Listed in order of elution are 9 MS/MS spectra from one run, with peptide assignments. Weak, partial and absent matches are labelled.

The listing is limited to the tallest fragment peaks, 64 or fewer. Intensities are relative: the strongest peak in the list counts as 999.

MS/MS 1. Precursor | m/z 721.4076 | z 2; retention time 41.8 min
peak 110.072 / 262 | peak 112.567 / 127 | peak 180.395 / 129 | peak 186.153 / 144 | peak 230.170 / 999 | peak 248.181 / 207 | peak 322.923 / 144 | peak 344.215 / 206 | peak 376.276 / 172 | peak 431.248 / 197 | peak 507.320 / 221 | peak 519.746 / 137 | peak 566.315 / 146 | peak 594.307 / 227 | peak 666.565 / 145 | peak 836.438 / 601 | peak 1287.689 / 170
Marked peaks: whole tag 230.170 | b1 344.215 | y1 376.276 | b2 431.248 | y2 507.320 | a3 566.315 | b3 594.307 | b5 836.438
Suggested sequence: [+229.1629]-NSYLEVMK[+229.1629] (99%)

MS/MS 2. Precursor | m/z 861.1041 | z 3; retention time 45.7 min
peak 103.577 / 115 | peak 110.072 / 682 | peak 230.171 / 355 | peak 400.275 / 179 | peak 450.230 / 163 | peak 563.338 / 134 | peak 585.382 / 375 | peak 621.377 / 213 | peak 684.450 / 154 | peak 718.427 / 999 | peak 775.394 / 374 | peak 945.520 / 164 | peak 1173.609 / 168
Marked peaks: immonium H 110.072 | whole tag 230.171 | b3 585.382 | y4 621.377 | b4 684.450 | y5 718.427 | b10 1173.609
Suggested sequence: [+229.1629]-ILEVGC[+57.0215]GSGANFEHYPTGSK[+229.1629] (90%)

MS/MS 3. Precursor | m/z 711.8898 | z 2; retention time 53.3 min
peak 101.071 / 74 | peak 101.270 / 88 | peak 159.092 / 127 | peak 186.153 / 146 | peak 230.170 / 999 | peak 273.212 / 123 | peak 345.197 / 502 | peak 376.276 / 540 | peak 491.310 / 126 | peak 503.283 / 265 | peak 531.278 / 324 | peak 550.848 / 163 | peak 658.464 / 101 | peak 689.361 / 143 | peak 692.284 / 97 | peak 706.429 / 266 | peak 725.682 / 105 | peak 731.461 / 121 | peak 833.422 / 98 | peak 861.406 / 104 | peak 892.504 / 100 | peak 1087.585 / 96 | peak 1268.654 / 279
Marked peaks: immonium W 159.092 | whole tag 230.170 | b1 345.197 | y1 376.276 | a2 503.283 | b2 531.278 | a3 689.361 | y5 706.429 | b5 861.406 | y6 892.504
Suggested sequence: [+229.1629]-DWWGSSVK[+229.1629] (99%)

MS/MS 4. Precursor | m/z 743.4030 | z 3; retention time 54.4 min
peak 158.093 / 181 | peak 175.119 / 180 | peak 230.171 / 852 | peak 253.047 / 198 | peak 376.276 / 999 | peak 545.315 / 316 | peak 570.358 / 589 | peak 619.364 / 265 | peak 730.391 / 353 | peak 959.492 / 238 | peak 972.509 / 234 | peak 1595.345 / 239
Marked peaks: whole tag 230.171 | y1 376.276 | b3 545.315 | y3 570.358 | b5 730.391 | b7 959.492 | y6 972.509
Suggested sequence: [+229.1629]-TVDGQQTIIAC[+57.0215]IEGHK[+229.1629] (90%)

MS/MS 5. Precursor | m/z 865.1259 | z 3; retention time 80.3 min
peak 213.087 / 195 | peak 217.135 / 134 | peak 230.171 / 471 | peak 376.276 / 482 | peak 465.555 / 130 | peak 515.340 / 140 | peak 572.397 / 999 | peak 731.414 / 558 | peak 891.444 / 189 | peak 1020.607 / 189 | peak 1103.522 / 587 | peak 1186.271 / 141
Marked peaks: int PD 213.087 | whole tag 230.171 | y1 376.276 | b3 515.340 | y3 572.397 | b5 731.414 | b6 891.444 | y7 1020.607 | b8 1103.522
Suggested sequence: [+229.1629]-VSVTDC[+57.0215]PDLTQQPFGFPVK[+229.1629] (90%)

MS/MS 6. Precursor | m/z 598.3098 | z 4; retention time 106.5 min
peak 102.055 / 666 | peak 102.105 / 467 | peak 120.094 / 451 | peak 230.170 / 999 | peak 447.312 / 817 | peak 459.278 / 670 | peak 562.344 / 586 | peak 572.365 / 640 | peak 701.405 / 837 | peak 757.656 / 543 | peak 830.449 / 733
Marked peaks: immonium E 102.055 | whole tag 230.170 | y2 447.312 | b2 459.278 | y3 562.344 | b3 572.365 | b4 701.405 | b5 830.449
Suggested sequence: [+229.1629]-TQLEELEDELQAAEDAK[+229.1629] (90%)

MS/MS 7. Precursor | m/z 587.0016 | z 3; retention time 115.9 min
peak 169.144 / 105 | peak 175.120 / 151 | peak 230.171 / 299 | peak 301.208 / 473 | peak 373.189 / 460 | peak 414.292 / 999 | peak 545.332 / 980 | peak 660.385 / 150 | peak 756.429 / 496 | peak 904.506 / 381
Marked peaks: y1 175.120 | whole tag 230.171 | b1 301.208 | int PFQ 373.189 | b2 414.292 | b3 545.332 | y5 660.385 | b5 756.429 | y7 904.506
Suggested sequence: [+229.1629]-ALMPNVPFQMLLR (99%)

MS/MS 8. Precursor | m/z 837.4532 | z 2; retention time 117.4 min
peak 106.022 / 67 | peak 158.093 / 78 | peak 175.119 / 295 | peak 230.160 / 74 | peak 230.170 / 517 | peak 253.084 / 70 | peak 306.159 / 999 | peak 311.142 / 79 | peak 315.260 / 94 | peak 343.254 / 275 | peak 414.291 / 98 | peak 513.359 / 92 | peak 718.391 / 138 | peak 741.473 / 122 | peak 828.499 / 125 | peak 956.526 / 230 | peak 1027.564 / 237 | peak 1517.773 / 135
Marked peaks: y1-NH3 158.093 | y1 175.119 | whole tag 230.170 | y2 306.159 | a1 315.260 | b1 343.254 | b2 414.291 | y6 718.391 | b7 956.526 | b8 1027.564
Suggested sequence: [+229.1629]-LAQGLEDALLDMR (99%)

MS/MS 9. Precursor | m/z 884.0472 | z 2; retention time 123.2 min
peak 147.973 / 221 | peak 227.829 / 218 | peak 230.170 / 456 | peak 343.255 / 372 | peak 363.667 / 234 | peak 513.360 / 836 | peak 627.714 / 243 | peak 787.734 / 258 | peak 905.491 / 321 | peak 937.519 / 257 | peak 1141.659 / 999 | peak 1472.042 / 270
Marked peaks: whole tag 230.170 | b1 343.255 | b3 513.360 | y11 1141.659
Suggested sequence: [+229.1629]-LIGIPAALELITTGR (60%)

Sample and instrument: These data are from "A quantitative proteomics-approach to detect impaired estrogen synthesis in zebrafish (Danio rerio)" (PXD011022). Origin (species): Danio rerio. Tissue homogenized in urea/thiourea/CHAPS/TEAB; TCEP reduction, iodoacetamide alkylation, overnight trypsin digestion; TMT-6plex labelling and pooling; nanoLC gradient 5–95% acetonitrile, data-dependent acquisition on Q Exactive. The sample: material: liver; time: 21 days exposure. enzyme=trypsin. Recorded on Q Exactive.